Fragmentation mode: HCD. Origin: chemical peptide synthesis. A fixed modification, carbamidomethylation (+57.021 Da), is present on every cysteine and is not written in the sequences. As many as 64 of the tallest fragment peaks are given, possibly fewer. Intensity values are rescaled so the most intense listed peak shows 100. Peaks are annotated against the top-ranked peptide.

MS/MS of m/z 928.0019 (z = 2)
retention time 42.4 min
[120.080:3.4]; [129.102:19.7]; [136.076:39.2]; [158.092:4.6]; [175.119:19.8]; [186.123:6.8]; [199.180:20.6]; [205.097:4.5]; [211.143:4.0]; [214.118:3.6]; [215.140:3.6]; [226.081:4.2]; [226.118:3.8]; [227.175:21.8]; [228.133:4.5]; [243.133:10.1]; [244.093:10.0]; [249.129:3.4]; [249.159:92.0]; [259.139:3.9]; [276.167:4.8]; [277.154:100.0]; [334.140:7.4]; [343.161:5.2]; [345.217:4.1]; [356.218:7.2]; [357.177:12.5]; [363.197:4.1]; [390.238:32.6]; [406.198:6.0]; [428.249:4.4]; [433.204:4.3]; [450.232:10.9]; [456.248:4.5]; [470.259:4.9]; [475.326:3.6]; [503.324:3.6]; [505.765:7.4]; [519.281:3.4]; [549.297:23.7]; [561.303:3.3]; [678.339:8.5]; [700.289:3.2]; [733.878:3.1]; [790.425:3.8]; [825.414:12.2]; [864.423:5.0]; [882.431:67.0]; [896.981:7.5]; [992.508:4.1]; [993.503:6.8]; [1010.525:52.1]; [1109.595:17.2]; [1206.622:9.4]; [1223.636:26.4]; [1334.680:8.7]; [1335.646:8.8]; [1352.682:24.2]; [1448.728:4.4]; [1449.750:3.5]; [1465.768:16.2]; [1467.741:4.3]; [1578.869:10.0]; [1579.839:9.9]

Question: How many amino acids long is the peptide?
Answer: Length: 16 residues.

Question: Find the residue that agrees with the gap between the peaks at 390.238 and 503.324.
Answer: They sit 113.086 apart, and that matches leucine or isoleucine (L/I) (residue mass 113.084).

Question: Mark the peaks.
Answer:
m/z 175.12: y1 +R
m/z 276.17: y2 +T
m/z 363.20: y3 +S
m/z 450.23: y4 +S
m/z 549.30: y5 +V
m/z 678.34: y6 +E
m/z 825.41: y7 +F
m/z 882.43: y8 +G
m/z 1010.53: y9 +K
m/z 505.77: y9²⁺
m/z 1109.60: y10 +V
m/z 1223.64: y11 +N
m/z 1352.68: y12 +E
m/z 1465.77: y13 +L
m/z 1578.87: y14 +L
m/z 277.15: b2 +YI
m/z 390.24: b3 +L
m/z 503.32: b4 +L
m/z 1579.84: b14
m/z 790.43: b14²⁺
m/z 158.09: y1-NH3
m/z 433.20: y4-NH3
m/z 864.42: y8-H2O
m/z 992.51: y9-H2O
m/z 993.50: y9-NH3
m/z 1206.62: y11-NH3
m/z 1334.68: y12-H2O
m/z 1335.65: y12-NH3
m/z 1448.73: y13-NH3
m/z 259.14: b2-H2O
m/z 249.16: a2
m/z 475.33: a4
m/z 186.12: internal KG
m/z 199.18: internal IL-CO
m/z 205.10: internal GF
m/z 214.12: internal NV
m/z 215.14: internal LE-CO
m/z 226.08: internal EN-H2O
m/z 227.18: internal IL
m/z 243.13: internal LE
m/z 244.09: internal EN
m/z 334.14: internal GFE
m/z 343.16: internal ENV
m/z 356.22: internal LLE
m/z 357.18: internal LEN
m/z 456.25: internal LENV
m/z 470.26: internal LLEN
m/z 120.08: immonium F
m/z 136.08: immonium Y

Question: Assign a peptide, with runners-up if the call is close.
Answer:
* YILLENVKGFEVSSTR (99%)

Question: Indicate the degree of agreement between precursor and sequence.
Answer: m/z (calc) = 928.0016; error = +0.3 ppm.

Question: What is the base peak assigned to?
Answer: m/z 277.154 = b2; the first 2 residues (YI), charge 1+.